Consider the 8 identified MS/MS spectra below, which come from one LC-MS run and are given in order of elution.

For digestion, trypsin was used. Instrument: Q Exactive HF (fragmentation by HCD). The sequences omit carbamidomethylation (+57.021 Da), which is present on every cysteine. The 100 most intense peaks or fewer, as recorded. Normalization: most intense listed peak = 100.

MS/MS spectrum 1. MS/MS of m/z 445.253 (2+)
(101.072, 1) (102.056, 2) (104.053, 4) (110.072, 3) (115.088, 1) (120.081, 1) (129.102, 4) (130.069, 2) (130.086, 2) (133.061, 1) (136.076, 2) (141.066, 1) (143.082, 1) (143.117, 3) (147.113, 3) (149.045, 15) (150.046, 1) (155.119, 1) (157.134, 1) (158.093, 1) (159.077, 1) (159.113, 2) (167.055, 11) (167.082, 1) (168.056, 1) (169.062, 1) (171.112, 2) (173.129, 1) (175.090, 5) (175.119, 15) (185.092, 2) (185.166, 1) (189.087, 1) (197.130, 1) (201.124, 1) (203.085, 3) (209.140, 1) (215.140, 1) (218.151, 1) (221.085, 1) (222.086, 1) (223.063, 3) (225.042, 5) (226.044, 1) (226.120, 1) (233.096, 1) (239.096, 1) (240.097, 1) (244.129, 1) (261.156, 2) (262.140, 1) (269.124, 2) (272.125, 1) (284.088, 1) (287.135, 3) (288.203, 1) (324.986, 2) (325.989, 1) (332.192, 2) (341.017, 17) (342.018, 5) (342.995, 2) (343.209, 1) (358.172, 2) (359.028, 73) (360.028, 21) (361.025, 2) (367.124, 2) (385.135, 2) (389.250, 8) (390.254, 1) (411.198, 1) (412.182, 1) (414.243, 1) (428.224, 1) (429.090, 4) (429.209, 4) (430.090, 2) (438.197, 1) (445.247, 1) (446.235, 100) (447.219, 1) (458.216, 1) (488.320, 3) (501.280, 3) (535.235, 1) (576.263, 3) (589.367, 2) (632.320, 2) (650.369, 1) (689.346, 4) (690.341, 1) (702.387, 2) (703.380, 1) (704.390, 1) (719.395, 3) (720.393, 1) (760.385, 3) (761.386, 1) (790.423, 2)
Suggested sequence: VATTDLAAK (fairly confident)
Theoretical neutral mass: 888.4916 Da | Intensity explained: 5%
Peak identities:
129.102	y1-H2O
147.113	y1
143.117	a2
719.395	y7
130.086	y1-NH3
171.112	b2
790.423	y8
218.151	y2
201.124	y2-NH3
720.393	y7 isotope

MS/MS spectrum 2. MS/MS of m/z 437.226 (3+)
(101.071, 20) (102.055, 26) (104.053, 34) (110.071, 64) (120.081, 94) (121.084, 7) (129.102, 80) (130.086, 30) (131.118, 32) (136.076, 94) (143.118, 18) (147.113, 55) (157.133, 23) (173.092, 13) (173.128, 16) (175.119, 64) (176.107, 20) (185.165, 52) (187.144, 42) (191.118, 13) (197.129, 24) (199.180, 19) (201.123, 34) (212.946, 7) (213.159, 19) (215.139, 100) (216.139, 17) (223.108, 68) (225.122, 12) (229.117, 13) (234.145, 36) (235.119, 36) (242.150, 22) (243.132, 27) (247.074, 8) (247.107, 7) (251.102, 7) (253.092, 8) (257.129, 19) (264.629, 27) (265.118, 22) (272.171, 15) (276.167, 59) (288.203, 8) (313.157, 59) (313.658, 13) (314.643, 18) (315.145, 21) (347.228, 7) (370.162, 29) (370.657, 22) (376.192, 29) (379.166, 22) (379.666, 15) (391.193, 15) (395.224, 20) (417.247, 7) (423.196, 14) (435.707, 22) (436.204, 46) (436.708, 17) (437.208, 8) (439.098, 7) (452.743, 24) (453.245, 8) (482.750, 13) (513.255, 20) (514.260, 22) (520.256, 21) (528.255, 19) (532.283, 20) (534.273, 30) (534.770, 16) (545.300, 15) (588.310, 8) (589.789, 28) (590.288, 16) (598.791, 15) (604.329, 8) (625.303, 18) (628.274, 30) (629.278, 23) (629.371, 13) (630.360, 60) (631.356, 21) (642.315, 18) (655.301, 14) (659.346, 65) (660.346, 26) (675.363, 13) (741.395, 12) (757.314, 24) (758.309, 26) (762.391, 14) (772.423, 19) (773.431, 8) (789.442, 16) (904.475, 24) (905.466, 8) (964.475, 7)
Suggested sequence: IEYDGKQEISK (confident)
Theoretical neutral mass: 1308.6561 Da | Intensity explained: 28%
Peak identities:
215.139	a2
136.076	imm. Y
129.102	y1-H2O
147.113	y1
234.145	y2
534.273	y9++
130.086	y1-NH3
589.789	y10-H2O++
243.132	b2
102.055	imm. E
452.743	y8++
904.475	y8
101.071	imm. Q
395.224	y7++
772.423	y7-NH3
789.442	y7
534.770	y9++ isotope
590.288	y10-H2O++ isotope
598.791	y10++
225.122	b2-H2O
453.245	y8++ isotope
773.431	y7-NH3 isotope
604.329	y5
347.228	y3

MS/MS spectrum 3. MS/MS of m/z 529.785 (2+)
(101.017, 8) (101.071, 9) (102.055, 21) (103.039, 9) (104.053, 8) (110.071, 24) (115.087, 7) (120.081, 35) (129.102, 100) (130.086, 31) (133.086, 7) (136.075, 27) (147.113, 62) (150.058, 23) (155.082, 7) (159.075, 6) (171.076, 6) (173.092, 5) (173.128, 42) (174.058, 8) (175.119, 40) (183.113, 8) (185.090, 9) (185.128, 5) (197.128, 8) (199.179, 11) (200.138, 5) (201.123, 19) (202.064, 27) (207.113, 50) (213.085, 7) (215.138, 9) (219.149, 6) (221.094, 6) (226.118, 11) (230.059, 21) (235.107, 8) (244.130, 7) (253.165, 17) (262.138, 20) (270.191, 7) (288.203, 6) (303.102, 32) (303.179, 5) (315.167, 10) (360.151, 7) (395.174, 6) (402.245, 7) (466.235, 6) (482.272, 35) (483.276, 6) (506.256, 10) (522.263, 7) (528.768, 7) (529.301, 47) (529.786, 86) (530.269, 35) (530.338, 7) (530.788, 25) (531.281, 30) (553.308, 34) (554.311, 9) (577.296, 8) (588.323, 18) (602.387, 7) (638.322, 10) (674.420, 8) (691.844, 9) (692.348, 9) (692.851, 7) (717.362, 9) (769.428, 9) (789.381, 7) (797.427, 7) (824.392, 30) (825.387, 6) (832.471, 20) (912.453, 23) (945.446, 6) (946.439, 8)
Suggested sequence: IRPDAPFDK (confident)
Theoretical neutral mass: 1057.5556 Da | Intensity explained: 38%
Peak identities:
129.102	y1-H2O
529.786	p++
147.113	y1
120.081	imm. F
482.272	b4
553.308	b5
130.086	y1-NH3
912.453	b8
262.138	y2
253.165	b2-NH3
506.256	y4
769.428	a7
554.311	b5 isotope
577.296	y5
797.427	b7
244.130	y2-H2O
270.191	b2
789.381	y7
360.151	int(PFD)
483.276	b4 isotope

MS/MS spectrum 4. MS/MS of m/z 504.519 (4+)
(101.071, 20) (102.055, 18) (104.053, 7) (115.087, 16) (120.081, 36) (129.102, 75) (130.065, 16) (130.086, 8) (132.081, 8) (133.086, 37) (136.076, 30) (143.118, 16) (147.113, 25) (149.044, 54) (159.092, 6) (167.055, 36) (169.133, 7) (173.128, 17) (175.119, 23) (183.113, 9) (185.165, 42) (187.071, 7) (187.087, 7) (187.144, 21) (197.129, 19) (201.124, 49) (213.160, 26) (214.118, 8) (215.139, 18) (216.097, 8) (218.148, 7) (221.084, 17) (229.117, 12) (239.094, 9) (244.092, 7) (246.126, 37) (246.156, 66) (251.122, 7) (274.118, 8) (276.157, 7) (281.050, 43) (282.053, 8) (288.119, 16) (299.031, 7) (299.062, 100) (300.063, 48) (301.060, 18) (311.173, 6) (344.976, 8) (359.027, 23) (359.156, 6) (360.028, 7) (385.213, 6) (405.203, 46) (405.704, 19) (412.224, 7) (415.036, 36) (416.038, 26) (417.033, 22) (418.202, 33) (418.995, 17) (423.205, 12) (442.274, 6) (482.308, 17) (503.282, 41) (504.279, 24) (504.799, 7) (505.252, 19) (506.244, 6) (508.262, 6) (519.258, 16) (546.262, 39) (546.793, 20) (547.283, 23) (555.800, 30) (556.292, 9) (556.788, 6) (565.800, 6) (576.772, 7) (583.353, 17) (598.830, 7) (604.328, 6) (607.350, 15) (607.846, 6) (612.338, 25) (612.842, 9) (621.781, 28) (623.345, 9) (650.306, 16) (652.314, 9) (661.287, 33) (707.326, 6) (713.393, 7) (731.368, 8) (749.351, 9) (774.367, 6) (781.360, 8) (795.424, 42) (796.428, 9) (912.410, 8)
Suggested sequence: RVEIGKENTTIIDGAGDAR (fairly confident)
Theoretical neutral mass: 2014.0443 Da | Intensity explained: 20%
Peak identities:
246.156	y2
795.424	b7-NH3
546.262	y6
120.081	b2-NH3++
418.202	y4
661.287	y7
555.800	b10-H2O++
612.338	b11-H2O++
175.119	y1
102.055	imm. E
556.292	b10-NH3++
612.842	b11-H2O++ isotope
796.428	b7-NH3 isotope
244.092	int(DGA)
774.367	y8
385.213	b3

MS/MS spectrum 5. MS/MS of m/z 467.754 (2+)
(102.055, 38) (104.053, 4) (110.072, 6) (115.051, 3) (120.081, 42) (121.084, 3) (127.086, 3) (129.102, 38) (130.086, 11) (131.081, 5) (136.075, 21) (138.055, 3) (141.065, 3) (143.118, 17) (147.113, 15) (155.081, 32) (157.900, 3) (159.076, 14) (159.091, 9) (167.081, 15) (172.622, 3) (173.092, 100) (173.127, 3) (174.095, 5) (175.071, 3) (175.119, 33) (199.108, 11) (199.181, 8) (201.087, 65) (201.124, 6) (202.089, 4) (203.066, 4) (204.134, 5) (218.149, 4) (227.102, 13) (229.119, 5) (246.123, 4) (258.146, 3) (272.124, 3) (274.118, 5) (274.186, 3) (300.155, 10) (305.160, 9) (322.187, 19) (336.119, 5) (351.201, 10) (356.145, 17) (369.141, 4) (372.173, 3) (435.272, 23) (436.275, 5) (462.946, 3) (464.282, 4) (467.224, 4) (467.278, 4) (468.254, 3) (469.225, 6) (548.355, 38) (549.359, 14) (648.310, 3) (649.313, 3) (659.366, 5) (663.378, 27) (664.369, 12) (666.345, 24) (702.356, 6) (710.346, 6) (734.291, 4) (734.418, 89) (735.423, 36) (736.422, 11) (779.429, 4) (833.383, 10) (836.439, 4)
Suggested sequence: AEADLIFR (confident)
Theoretical neutral mass: 933.4920 Da | Intensity explained: 59%
Peak identities:
173.092	a2
734.418	y6
201.087	b2
120.081	imm. F
102.055	imm. E
548.355	y4
735.423	y6 isotope
175.119	y1
663.378	y5
435.272	y3
322.187	y2
549.359	y4 isotope
736.422	y6 2nd isotope
300.155	int(ADL)
305.160	y2-NH3
201.124	int(DL-CO)
174.095	a2 isotope
229.119	int(DL)
436.275	y3 isotope
202.089	b2 isotope
369.141	b4-H2O
272.124	b3
121.084	imm. F isotope

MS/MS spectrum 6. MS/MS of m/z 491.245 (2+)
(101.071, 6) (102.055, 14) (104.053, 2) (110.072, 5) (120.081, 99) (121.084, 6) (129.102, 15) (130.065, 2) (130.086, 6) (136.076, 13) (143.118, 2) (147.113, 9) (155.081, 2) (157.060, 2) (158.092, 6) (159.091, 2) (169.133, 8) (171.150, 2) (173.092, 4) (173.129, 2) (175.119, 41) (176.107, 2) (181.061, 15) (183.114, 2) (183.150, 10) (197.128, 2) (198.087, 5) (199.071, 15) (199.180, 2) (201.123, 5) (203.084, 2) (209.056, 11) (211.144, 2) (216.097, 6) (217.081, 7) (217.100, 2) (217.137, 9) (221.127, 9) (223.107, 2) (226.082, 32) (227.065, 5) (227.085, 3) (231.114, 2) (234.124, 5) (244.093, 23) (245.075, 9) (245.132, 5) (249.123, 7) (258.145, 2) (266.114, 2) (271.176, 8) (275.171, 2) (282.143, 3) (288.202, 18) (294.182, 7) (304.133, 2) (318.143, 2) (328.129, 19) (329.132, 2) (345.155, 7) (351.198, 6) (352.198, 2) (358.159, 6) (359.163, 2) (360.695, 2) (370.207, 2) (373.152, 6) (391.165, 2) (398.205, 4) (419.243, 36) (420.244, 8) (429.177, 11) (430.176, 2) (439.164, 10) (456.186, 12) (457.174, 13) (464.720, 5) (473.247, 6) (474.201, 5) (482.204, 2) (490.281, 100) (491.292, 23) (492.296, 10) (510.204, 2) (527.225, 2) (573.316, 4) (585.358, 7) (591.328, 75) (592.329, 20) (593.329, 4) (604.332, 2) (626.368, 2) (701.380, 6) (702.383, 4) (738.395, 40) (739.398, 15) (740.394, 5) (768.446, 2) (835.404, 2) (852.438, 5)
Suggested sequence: ENFTAMLR (confident)
Theoretical neutral mass: 980.4750 Da | Intensity explained: 53%
Peak identities:
120.081	imm. F
591.328	y5
175.119	y1
738.395	y6
419.243	y3
226.082	b2-H2O
244.093	b2
592.329	y5 isotope
288.202	y2
739.398	y6 isotope
102.055	a1
217.137	int(ML-CO)
221.127	int(FT-CO)
271.176	y2-NH3
420.244	y3 isotope
249.123	int(FT)
373.152	b3-H2O
158.092	y1-NH3
216.097	a2
121.084	imm. F isotope
245.132	int(ML)
227.065	b2-NH3
474.201	b4-H2O
852.438	y7
573.316	y5-H2O
593.329	y5 2nd isotope
173.092	int(TA)
227.085	b2-H2O isotope
231.114	int(FT-H2O)
155.081	int(TA-H2O)
391.165	b3
360.695	y6-H2O++
104.053	imm. M
304.133	int(TAM)
217.100	a2 isotope
203.084	int(AM)

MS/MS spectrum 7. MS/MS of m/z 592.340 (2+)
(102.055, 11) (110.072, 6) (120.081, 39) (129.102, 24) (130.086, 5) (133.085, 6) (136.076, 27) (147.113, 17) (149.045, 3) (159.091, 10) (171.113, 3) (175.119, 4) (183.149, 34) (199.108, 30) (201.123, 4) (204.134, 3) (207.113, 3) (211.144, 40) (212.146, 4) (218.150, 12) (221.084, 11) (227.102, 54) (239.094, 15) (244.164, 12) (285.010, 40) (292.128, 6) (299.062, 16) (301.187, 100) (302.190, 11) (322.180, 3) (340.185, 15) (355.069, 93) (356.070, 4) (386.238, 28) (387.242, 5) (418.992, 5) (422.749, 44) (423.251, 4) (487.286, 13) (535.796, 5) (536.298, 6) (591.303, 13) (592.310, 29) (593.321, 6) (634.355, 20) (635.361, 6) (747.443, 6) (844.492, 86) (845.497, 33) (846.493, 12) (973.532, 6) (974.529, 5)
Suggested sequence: LPEPIFTPAAK (confident)
Theoretical neutral mass: 1182.6649 Da | Intensity explained: 57%
Peak identities:
844.492	y8
227.102	int(PE)
422.749	y8++
211.144	b2
120.081	imm. F
183.149	a2
845.497	y8 isotope
199.108	int(TP)
386.238	y4
129.102	y1-H2O
634.355	y6
147.113	y1
340.185	b3
487.286	y5
218.150	y2
846.493	y8 2nd isotope
102.055	imm. E
973.532	y9
536.298	y10++ isotope
635.361	y6 isotope
747.443	y7
130.086	y1-NH3
535.796	y10++
974.529	y9 isotope
387.242	y4 isotope
423.251	y8++ isotope
212.146	b2 isotope
201.123	y2-NH3
171.113	int(TP-CO)

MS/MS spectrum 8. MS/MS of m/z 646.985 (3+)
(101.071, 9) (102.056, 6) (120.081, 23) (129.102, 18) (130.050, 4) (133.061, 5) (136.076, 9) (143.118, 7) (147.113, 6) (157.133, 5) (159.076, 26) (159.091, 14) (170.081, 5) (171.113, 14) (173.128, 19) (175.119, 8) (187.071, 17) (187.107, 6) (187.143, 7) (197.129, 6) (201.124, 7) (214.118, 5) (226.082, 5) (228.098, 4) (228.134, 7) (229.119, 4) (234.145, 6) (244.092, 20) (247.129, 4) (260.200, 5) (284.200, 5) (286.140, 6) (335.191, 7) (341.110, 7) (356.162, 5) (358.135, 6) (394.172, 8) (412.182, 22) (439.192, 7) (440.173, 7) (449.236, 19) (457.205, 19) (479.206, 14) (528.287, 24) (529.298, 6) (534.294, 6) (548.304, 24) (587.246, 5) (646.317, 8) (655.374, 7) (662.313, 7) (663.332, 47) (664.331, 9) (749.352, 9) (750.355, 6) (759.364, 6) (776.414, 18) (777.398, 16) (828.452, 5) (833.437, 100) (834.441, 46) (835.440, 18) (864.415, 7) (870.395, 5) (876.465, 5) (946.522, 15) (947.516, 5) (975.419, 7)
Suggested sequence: QDNVFGSGTSLGLDVNTSK (confident)
Theoretical neutral mass: 1937.9330 Da | Intensity explained: 65%
Peak identities:
833.437	y8
663.332	y6
834.441	y8 isotope
159.076	int(GT)
548.304	y5
120.081	imm. F
244.092	b2
457.205	b4
449.236	y4
173.128	int(SL-CO)
776.414	y7
129.102	y1-H2O
835.440	y8 2nd isotope
946.522	y9
171.113	int(LG)
101.071	a1
664.331	y6 isotope
440.173	b4-NH3
341.110	b3-NH3
201.124	int(SL)
143.118	int(LG-CO)
439.192	b4-H2O
335.191	y3
975.419	b10-H2O
286.140	int(GLD)
147.113	y1
234.145	y2
358.135	b3
587.246	b5-NH3
226.082	b2-H2O
214.118	int(NV)
229.119	int(LD)